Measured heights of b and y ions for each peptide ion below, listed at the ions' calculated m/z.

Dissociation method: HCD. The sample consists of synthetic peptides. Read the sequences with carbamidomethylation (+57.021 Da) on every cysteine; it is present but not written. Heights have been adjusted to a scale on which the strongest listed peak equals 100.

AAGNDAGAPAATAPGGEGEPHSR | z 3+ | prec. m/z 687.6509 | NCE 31
m/z 143.081: 9 b_2
m/z 175.119: 6 y_1
m/z 200.103: 8 b_3
m/z 248.635: 6 y_4++
m/z 262.151: 4 y_2
m/z 314.146: 4 b_4
m/z 429.173: 9 b_5
m/z 434.699: 6 y_8++
m/z 463.210: 5 y_9++
m/z 496.263: 21 y_4
m/z 500.210: 4 b_6
m/z 511.736: 100 y_10++
m/z 547.255: 11 y_11++
m/z 625.305: 4 y_5
m/z 628.269: 13 b_8
m/z 682.327: 19 y_6
m/z 717.342: 34 y_15++
m/z 796.358: 9 b_10
m/z 811.369: 8 y_7
m/z 816.890: 5 y_18++
m/z 867.396: 11 b_11
m/z 868.391: 10 y_8
m/z 925.412: 24 y_9
m/z 1022.465: 93 y_10
m/z 1093.502: 11 y_11
m/z 1194.550: 8 y_12

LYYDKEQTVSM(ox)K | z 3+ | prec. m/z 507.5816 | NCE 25
m/z 147.113: 1 y_1
m/z 277.155: 12 b_2
m/z 294.148: 1 y_2
m/z 381.180: 5 y_3
m/z 440.218: 1 b_3
m/z 470.724: 1 b_7++
m/z 480.249: 2 y_4
m/z 483.750: 7 y_8++
m/z 541.263: 12 y_9++
m/z 581.296: 4 y_5
m/z 614.298: 6 b_10++
m/z 622.795: 100 y_10++
m/z 704.327: 36 y_11++
m/z 709.355: 3 y_6
m/z 838.398: 4 y_7
m/z 966.492: 1 y_8
m/z 1081.519: 1 y_9

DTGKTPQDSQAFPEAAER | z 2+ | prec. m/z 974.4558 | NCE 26
m/z 175.119: 11 y_1
m/z 217.082: 2 b_2
m/z 274.103: 1 b_3
m/z 304.162: 4 y_2
m/z 375.199: 7 y_3
m/z 402.198: 45 b_4
m/z 446.236: 13 y_4
m/z 503.246: 100 b_5
m/z 575.278: 2 y_5
m/z 600.299: 2 b_6
m/z 672.331: 66 y_6
m/z 723.336: 24 y_13++
m/z 728.357: 5 b_7
m/z 773.860: 21 y_14++
m/z 819.400: 20 y_7
m/z 837.908: 9 y_15++
m/z 843.384: 22 b_8
m/z 866.418: 18 y_16++
m/z 890.437: 14 y_8
m/z 916.942: 55 y_17++
m/z 930.416: 4 b_9
m/z 1018.495: 7 y_9
m/z 1058.475: 4 b_10
m/z 1105.527: 29 y_10
m/z 1129.512: 6 b_11
m/z 1220.554: 6 y_11
m/z 1276.580: 12 b_12
m/z 1348.613: 1 y_12
m/z 1445.666: 28 y_13
m/z 1502.676: 1 b_14
m/z 1546.713: 2 y_14

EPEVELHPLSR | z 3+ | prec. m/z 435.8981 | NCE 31
m/z 175.119: 3 y_1
m/z 227.103: 1 b_2
m/z 236.648: 6 y_4++
m/z 262.151: 3 y_2
m/z 305.177: 23 y_5++
m/z 361.719: 5 y_6++
m/z 375.235: 5 y_3
m/z 426.240: 11 y_7++
m/z 472.288: 100 y_4
m/z 475.775: 9 y_8++
m/z 540.296: 4 y_9++
m/z 609.347: 19 y_5
m/z 722.431: 7 y_6
m/z 851.473: 7 y_7
m/z 950.542: 1 y_8

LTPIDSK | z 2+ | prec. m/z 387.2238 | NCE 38
m/z 147.113: 27 y_1
m/z 215.139: 19 b_2
m/z 234.145: 100 y_2
m/z 280.158: 15 y_5++
m/z 312.192: 1 b_3
m/z 349.172: 66 y_3
m/z 462.256: 27 y_4
m/z 559.309: 38 y_5
m/z 660.356: 2 y_6